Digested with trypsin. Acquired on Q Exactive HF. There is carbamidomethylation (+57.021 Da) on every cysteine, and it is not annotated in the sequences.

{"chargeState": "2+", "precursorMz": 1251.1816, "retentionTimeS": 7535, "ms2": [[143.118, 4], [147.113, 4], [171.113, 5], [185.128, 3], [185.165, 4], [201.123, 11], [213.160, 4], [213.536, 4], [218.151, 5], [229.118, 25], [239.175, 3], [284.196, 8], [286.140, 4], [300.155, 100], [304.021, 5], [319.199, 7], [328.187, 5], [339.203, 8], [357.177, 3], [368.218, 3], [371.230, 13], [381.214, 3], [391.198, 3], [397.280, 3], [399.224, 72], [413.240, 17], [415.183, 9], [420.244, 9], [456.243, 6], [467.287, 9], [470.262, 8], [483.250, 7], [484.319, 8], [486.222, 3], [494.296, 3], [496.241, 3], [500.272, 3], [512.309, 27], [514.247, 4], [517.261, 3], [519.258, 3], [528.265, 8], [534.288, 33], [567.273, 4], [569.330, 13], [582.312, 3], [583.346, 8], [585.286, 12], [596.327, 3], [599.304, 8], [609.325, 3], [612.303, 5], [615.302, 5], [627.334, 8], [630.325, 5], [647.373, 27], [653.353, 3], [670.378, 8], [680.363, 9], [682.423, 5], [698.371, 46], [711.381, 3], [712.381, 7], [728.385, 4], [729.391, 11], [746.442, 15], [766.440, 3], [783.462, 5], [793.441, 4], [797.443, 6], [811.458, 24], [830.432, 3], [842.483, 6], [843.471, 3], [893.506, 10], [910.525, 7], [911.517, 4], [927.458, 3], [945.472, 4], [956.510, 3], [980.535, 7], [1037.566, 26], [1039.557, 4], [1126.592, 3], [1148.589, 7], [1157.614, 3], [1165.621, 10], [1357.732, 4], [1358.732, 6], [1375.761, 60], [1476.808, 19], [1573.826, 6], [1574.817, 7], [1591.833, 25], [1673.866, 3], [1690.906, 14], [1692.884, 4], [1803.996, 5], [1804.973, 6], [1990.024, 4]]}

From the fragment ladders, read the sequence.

The precursor sits at m/z 1251.1816 with charge 2+, so the neutral mass is 2500.349 Da.

y fragments, read from the C-terminus, starting with one water and one proton (19.018):
y1 147.113: +128.095 = K
y2 218.151: +71.038 = A
y3 319.199: +101.048 = T
y4 420.244: +101.045 = T
y5 534.288: +114.044 = N
y6 647.373: +113.085 = L/I
y7 746.442: +99.069 = V
y8 893.506: +147.064 = F
y9 980.535: +87.029 = S
y10 1037.566: +57.031 = G
y11 1165.621: +128.055 = Q
y13 1375.761: +210.140 = a gap that could be L/I + P
y14 1476.808: +101.047 = T
y15 1591.833: +115.025 = D
y16 1690.906: +99.073 = V
y17 1803.996: +113.090 = L/I
Subtracting the last y ion from MH+: 697.36 = a gap (residues unknown)

b-ion series, N-terminus onward, starting at 1.007 (a proton):
b2 229.118: +228.111 = a gap that could be D + L/I, or E + V, or M + P
b3 300.155: +71.037 = A
b4 399.224: +99.069 = V
b5 512.309: +113.085 = L/I
b6 569.330: +57.021 = G
b7 698.371: +129.041 = E
b8 811.458: +113.087 = L/I
b9 910.525: +99.067 = V
b11 1126.592: +216.067 = a gap that could be D + T, or E + S

Putting the steps together: [228.111 Da]AVLGELVDT[210.140 Da]QGSFVLNTTAK. This is not a full sequence. L is written for L/I.

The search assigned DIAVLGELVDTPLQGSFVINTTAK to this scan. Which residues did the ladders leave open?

Gap 228.111 -> DI (228.111)
Gap 210.140 -> PL (210.137)
Calculated mass 2500.342 Da; observed 2500.349 Da.

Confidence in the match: confident
Marked peaks:
- 147.113: y1+
- 218.151: y2+
- 319.199: y3+
- 420.244: y4+
- 534.288: y5+
- 647.373: y6+
- 746.442: y7+
- 893.506: y8+
- 980.535: y9+
- 1037.566: y10+
- 1165.621: y11+
- 1375.761: y13+
- 1476.808: y14+
- 1591.833: y15+
- 1690.906: y16+
- 1803.996: y17+
- 229.118: b2+
- 300.155: b3+
- 399.224: b4+
- 512.309: b5+
- 569.330: b6+
- 698.371: b7+
- 811.458: b8+
- 910.525: b9+
- 1126.592: b11+
- 517.261: y5-NH3+
- 1148.589: y11-NH3+
- 1358.732: y13-NH3+
- 1573.826: y15-H2O+
- 1574.817: y15-NH3+
- 1673.866: y16-NH3+
- 381.214: b4-H2O+
- 494.296: b5-H2O+
- 680.363: b7-H2O+
- 793.441: b8-H2O+
- 201.123: a2+
- 371.230: a4+
- 670.378: a7+
- 783.462: a8+
- 143.118: AV-CO internal
- 171.113: AV internal
- 185.128: IA internal
- 185.165: VL-CO internal
- 213.160: VL internal
- 284.196: IAV internal
- 328.187: LVD internal
- 339.203: PLQ internal
- 391.198: GSFV internal
- 397.280: IAVL internal
- 413.240: LGEL internal
- 630.325: PLQGSF internal